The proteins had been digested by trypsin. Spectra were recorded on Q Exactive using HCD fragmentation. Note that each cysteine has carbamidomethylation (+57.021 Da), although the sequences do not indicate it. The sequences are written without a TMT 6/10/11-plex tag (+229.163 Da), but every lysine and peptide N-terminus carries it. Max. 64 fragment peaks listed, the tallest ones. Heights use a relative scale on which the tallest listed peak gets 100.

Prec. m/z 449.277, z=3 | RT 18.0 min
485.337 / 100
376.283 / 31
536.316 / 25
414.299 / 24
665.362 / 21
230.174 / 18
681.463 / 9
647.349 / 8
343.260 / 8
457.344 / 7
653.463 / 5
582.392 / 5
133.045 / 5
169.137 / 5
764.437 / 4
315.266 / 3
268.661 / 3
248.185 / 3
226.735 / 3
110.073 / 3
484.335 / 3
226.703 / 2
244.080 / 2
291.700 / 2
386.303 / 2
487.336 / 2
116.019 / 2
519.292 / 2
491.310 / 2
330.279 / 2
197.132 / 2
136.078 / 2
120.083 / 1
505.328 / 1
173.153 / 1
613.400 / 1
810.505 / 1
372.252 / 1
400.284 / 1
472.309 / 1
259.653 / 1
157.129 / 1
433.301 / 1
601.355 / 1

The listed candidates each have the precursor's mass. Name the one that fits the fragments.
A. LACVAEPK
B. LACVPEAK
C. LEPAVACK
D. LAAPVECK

(D)

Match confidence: 99%
Labelled peaks: imm. C(cam) = 133.045 | internal PV-CO = 169.137 | internal PV = 197.132 | whole tag = 230.174 | y2 2+ = 268.661 | a1 = 315.266 | b1 = 343.260 | y1 = 376.283 | a2 = 386.303 | b2 = 414.299 | a3 = 457.344 | b3 = 485.337 | y2-NH3 = 519.292 | y2 = 536.316 | b4 = 582.392 | y3-H2O = 647.349 | a5 = 653.463 | y3 = 665.362 | b5 = 681.463 | y4 = 764.437 | b6 = 810.505